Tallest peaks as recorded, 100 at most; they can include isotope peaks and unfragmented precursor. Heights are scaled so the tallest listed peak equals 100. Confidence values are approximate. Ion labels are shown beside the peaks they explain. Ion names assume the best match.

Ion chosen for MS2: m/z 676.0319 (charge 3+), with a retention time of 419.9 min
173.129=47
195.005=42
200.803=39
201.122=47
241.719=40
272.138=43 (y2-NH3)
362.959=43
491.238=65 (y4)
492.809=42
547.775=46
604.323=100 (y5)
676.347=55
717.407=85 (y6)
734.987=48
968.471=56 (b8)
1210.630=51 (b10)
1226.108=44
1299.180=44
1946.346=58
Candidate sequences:
1. FVIHNVEELEVLLMANR	very likely
Mods: none
Elemental formula: C91H148N24O26S
Mass error: +1.1 ppm
Share of listed intensity explained: 40%
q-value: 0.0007
Precursor neutral mass: 2025.074 Da
Residues the ladder does not order: F1-E8, L9-E10, M14-R17

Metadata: Derived from Trichoplax sp. H2. Recorded for this sample: material: whole animals. Protease: trypsin. Tandem mass spectra were obtained on Q Exactive by means of HCD fragmentation.